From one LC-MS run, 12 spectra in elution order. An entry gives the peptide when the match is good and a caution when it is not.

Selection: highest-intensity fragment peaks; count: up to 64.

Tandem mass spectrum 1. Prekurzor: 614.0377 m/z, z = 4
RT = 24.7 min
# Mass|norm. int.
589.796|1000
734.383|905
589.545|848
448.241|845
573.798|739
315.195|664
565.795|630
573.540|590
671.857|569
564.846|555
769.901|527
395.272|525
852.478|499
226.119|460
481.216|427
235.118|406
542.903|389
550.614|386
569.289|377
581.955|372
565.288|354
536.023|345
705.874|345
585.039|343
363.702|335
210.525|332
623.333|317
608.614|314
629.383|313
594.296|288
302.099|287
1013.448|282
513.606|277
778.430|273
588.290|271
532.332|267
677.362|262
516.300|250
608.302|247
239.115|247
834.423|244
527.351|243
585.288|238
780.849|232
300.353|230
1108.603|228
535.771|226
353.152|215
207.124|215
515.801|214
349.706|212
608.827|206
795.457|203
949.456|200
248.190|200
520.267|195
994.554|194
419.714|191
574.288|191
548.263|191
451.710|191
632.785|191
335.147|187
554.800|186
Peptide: unknown

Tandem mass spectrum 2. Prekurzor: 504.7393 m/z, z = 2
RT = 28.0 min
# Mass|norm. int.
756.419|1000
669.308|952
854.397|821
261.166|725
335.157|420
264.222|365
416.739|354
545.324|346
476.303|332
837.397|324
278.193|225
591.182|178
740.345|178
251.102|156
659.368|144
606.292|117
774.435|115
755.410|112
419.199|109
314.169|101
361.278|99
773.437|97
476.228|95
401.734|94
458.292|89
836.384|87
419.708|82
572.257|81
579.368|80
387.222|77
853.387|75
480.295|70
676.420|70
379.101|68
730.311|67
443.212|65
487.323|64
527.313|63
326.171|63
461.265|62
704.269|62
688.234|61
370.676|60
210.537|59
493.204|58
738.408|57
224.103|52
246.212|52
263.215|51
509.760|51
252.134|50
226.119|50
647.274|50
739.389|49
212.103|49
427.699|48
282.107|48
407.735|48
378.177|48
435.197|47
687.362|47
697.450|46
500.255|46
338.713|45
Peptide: unidentified

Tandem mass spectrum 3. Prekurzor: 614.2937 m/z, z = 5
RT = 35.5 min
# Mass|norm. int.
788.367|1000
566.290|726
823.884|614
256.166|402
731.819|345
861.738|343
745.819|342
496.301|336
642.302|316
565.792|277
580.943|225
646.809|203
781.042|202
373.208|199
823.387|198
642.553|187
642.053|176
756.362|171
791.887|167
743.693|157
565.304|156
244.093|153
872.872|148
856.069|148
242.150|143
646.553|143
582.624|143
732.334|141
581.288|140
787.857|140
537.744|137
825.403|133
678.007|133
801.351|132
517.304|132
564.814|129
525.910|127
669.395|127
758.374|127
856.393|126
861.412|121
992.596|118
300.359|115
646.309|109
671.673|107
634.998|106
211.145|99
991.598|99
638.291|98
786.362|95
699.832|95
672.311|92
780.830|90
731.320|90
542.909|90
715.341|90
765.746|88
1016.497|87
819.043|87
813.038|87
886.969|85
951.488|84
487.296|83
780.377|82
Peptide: no confident match

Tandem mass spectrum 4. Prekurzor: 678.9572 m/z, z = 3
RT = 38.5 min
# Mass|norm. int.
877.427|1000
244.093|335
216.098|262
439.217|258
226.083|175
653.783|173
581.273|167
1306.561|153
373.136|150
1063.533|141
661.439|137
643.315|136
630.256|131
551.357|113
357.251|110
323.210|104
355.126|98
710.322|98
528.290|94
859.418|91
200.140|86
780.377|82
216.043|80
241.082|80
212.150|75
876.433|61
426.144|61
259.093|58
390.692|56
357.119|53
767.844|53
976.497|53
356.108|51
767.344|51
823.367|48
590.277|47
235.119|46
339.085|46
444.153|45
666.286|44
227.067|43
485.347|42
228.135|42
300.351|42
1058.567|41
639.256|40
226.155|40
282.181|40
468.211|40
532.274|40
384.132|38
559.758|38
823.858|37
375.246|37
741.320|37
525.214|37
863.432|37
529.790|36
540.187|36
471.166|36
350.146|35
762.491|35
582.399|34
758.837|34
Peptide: no peptide assigned

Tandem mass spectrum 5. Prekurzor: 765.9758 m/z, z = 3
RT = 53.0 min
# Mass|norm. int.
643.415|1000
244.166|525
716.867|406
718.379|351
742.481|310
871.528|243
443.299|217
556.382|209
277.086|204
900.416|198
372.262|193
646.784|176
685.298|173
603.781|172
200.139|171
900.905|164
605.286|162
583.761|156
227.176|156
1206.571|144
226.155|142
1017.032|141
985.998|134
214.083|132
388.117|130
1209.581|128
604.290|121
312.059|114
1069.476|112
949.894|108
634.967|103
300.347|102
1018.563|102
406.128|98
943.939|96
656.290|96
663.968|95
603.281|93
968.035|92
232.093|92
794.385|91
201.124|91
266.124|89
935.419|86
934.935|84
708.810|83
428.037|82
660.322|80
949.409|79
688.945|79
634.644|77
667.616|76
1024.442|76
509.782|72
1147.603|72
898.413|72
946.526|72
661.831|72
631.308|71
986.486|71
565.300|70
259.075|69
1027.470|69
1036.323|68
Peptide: SGS(ph)PSDNS(ph)GAEEM(ox)EVSLAKPK
Assignment confidence: moderate
Next best: S(ph)GSPSDNS(ph)GAEEM(ox)EVSLAKPK (very weak); SGS(ph)PS(ph)DNSGAEEM(ox)EVSLAKPK (very weak)
Fragment matches (top candidate): 214.08 b3-H3PO4, 226.16 y2-H2O, 244.17 y2, 312.06 b3, 372.26 y3, 388.12 EEM(ox)-H2O internal, 406.13 EEM(ox) internal, 443.30 y4, 509.78 y9^2, 556.38 y5, 565.30 y10-H2O^2, 643.42 y6, 742.48 y7, 794.39 y15-H3PO4^2, 871.53 y8, 943.94 y18-H3PO4^2, 1018.56 y9, 1147.60 y10

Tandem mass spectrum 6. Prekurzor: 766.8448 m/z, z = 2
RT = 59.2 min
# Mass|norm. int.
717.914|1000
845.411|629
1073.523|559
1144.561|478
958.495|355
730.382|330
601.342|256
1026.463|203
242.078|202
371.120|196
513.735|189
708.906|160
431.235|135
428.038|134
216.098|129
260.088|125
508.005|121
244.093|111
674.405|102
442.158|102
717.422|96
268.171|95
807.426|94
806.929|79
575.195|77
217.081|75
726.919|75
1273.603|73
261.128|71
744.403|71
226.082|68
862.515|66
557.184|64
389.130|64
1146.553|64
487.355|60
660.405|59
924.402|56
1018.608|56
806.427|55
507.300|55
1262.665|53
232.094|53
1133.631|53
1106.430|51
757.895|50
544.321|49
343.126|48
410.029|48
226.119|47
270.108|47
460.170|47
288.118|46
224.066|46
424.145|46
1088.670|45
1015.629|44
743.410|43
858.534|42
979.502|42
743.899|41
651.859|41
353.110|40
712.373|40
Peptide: unidentified

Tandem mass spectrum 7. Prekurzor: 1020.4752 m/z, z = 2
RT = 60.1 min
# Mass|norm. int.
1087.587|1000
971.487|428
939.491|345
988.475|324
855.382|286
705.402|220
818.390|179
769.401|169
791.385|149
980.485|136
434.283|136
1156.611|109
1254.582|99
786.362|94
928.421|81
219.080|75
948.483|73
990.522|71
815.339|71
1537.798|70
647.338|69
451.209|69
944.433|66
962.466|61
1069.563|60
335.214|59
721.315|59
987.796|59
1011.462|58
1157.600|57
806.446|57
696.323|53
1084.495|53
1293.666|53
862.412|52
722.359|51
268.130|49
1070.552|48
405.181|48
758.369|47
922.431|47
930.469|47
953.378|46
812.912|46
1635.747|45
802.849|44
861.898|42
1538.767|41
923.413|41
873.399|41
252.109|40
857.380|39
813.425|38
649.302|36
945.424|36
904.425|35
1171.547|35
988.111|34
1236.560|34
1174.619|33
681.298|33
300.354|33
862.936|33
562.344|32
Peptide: unidentified

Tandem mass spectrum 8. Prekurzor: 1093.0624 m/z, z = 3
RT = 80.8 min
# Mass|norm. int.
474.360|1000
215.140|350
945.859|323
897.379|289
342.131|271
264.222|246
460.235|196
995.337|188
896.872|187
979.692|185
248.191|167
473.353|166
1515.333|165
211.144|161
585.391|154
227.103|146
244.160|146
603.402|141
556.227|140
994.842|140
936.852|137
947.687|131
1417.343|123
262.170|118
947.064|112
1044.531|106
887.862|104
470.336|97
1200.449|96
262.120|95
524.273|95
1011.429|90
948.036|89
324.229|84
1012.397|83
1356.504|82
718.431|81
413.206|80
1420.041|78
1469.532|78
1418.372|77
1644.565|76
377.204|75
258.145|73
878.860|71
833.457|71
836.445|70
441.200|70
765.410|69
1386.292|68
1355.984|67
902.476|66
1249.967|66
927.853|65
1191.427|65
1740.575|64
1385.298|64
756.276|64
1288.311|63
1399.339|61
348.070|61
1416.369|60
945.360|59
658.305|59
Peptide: EIPEDVDMEEEKES(ph)EDS(ph)DEENDFTEK
Assignment confidence: weak
Fragment matches: 215.14 a2, 258.15 y2-H2O, 377.20 y3, 524.27 y4, 1011.43 y8, 1191.43 y19-H3PO4^2, 1355.98 y22-H3PO4^2

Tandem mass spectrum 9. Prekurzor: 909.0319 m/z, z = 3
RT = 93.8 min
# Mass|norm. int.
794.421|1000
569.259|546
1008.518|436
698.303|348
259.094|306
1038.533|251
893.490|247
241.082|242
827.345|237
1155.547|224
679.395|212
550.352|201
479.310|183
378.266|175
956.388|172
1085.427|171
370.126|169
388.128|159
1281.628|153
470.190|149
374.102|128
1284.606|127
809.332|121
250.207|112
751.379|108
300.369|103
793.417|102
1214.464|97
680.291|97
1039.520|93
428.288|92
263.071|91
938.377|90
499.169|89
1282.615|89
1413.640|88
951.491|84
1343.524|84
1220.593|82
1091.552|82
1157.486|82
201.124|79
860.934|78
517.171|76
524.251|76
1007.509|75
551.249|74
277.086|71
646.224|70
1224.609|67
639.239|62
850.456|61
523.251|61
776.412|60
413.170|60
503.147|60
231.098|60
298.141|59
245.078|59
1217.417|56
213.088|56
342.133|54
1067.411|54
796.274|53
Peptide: unassigned

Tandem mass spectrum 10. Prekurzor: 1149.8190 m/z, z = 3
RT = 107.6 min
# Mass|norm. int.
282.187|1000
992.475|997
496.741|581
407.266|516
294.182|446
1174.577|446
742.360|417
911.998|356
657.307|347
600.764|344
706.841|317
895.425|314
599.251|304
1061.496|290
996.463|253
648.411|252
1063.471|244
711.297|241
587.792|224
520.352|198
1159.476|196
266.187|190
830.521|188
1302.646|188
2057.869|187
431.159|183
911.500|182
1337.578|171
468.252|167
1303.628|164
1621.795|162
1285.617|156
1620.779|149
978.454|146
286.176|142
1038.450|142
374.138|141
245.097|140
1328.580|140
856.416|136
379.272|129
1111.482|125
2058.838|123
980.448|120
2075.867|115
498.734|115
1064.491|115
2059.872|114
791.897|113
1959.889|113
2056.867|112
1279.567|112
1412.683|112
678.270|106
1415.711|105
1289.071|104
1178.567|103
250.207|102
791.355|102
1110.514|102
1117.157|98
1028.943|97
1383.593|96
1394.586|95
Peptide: no peptide assigned

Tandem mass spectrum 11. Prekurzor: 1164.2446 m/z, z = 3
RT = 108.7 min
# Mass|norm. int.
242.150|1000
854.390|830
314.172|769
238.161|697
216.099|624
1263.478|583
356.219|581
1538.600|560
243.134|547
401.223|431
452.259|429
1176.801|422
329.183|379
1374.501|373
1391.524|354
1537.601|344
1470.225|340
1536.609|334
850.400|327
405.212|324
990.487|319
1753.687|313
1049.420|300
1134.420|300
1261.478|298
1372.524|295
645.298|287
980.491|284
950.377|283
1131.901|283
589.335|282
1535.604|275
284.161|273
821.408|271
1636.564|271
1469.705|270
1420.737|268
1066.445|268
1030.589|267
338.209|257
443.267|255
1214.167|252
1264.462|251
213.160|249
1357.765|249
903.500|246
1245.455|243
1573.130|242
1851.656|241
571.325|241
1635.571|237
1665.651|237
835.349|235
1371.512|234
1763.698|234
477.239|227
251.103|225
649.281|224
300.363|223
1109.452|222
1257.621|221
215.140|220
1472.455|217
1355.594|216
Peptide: unidentified

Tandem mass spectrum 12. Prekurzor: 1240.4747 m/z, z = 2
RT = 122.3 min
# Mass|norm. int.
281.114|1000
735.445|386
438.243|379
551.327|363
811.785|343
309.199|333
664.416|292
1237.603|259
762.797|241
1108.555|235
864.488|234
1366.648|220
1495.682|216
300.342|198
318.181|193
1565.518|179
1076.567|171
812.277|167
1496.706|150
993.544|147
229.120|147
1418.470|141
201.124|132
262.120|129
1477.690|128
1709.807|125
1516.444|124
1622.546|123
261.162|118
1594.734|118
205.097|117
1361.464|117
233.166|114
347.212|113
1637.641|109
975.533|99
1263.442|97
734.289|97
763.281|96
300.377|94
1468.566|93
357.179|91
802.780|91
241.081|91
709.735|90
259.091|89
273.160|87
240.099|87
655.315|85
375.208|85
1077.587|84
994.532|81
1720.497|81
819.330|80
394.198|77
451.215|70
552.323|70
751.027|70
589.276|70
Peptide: no confident match

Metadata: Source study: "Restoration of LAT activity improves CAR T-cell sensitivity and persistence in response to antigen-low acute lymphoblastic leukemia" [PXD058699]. The biological source of the sample is Homo sapiens. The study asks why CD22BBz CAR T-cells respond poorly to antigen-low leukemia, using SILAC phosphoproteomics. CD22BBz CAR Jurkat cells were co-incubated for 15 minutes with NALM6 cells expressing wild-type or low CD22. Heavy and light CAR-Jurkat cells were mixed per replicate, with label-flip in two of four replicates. Experimental condition: strain: Jurkat (CD22BBz CAR clone) co-incubated with NALM6; material: cells; time: 15 min co-incubation; extract: phosphopeptides (TiO2 and Fe-NTA enrichment); fraction: high pH fraction 6. Protease: trypsin. Spectra were acquired by HCD fragmentation; the instrument was Q Exactive HF-X.